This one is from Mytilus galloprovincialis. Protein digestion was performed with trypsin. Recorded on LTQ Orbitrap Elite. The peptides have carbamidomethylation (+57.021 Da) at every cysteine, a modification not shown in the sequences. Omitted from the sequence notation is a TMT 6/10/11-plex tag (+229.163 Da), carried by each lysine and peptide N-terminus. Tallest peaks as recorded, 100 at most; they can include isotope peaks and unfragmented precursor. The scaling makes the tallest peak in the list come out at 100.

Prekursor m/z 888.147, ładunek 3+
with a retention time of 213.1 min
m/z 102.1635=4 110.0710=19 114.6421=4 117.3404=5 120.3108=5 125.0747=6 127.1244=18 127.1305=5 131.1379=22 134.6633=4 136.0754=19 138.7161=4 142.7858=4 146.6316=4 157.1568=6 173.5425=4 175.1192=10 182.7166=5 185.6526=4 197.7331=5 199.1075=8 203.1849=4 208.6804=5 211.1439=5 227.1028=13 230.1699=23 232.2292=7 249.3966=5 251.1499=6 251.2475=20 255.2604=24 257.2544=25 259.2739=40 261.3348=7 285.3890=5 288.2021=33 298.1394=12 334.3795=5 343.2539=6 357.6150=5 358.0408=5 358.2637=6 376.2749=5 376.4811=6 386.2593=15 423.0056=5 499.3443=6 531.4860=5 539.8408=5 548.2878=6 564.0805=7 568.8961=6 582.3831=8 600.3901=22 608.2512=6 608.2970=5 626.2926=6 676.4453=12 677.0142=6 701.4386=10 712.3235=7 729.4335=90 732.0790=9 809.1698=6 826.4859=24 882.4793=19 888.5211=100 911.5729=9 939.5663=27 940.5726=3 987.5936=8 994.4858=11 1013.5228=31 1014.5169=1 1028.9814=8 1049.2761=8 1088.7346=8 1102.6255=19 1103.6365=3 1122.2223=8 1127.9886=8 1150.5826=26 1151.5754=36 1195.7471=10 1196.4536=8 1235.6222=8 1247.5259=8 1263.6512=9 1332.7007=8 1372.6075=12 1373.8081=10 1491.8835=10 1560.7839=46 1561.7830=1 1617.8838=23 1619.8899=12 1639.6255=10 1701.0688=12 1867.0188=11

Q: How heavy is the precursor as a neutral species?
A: 2661.419 Da = 3 × (m/z − 1.00728).

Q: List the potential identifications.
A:
  GVITEPIYPEAIHMFSVNLFR | 99%

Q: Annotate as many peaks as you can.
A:
110.07,H immonium
127.12,tag reporter
127.13,tag reporter
131.14,tag reporter
136.08,Y immonium
175.12,y1
230.17,cleaved tag
298.14,PEA internal
358.26,a2
386.26,b2
499.34,b3
582.38,b4-H2O
600.39,b4
701.44,a5
729.43,b5
826.49,b6
882.48,y7
911.57,a7
939.57,b7
940.57,b7 isotope
1013.52,y8
1102.63,b8
1103.64,b8 isotope
1150.58,y9
1263.65,y10
1560.78,y13
1561.78,y13 isotope

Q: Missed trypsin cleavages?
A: Zero.

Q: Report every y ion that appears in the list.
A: y1, y7, y8, y9, y10 and y13.

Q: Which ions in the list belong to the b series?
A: b2, b3, b4, b5, b6, b7 and b8.

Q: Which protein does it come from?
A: Serine/threonine-protein phosphatase 2A regulatory subunit B (MGAL_10B068260, A0A8B6EUJ4), residues 416 to 436.